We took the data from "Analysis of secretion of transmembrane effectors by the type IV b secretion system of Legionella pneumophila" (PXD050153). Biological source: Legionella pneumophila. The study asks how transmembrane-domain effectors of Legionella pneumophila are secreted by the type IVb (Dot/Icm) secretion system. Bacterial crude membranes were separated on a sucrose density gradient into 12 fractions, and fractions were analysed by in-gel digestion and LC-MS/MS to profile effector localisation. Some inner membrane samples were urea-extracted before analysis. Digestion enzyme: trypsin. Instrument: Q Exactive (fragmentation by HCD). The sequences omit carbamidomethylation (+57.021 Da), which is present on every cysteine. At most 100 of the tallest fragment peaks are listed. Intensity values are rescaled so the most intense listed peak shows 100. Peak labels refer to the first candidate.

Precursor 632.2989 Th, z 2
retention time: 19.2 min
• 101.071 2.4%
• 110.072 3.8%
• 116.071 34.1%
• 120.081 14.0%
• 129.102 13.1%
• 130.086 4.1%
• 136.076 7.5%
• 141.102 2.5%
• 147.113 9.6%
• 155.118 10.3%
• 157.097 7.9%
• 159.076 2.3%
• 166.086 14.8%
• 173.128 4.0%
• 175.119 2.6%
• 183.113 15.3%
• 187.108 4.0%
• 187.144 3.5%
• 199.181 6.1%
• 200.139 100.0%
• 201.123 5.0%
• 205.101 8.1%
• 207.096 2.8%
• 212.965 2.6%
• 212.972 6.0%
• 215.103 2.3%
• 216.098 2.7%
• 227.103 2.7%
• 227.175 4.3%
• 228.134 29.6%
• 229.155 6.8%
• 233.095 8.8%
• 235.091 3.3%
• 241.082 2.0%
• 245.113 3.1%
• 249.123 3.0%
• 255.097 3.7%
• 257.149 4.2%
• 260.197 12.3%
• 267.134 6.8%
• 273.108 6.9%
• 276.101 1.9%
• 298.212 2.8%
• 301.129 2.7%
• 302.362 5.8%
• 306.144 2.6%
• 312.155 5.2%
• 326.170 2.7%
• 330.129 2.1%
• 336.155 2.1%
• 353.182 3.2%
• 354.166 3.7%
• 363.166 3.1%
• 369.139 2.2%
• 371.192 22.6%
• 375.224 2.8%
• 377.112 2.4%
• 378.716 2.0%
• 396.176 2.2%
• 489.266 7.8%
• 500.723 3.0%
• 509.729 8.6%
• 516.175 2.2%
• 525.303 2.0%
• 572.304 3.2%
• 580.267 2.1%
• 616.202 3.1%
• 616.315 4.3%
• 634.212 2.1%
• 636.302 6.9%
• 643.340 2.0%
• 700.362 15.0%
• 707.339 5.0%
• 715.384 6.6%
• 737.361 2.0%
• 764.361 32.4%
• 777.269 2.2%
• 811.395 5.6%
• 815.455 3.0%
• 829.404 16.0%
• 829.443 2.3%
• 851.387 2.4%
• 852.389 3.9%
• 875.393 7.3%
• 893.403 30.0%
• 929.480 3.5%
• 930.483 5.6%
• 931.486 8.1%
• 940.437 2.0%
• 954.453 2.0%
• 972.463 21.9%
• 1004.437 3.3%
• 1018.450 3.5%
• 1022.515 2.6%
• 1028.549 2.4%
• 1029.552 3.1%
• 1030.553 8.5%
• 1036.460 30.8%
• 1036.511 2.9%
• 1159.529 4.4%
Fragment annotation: 147.113 (y1 +K), 260.197 (y2 +L), 375.224 (y3 +D), 489.266 (y4 +N), 636.302 (y5 +M[Oxidation]), 707.339 (y6 +A), 764.361 (y7 +G), 893.403 (y8 +E), 1036.460 (y9 +E[Methyl]), 228.134 (b2 +NL), 371.192 (b3 +E[Methyl]), 129.102 (y1-H2O), 130.086 (y1-NH3), 572.304 (y5-CH4SO), 643.340 (y6-CH4SO), 700.362 (y7-CH4SO), 829.404 (y8-CH4SO), 875.393 (y8-H2O), 972.463 (y9-CH4SO), 1018.450 (y9-H2O), 509.729 (y9-H2O(2+)), 353.182 (b3-H2O), 354.166 (b3-NH3), 200.139 (a2), 229.155 (int(LE[Methyl]-CO)), 245.113 (int(E[Methyl]E-CO)), 255.097 (int(E[Methyl]E-H2O)), 257.149 (int(LE[Methyl])), 273.108 (int(E[Methyl]E)), 276.101 (int(GAM[Oxidation])), 330.129 (int(E[Methyl]EG)), 377.112 (int(M[Oxidation]ND))
Sequence: NLE[Methyl]EGAM[Oxidation]NDLK
P(correct): 0.90
Calculated monoisotopic mass: 1262.5813 Da | Error: +1.6 ppm | Cleavages seen: 9 of 10 | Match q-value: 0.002 | Order not shown by the fragments: N1-L2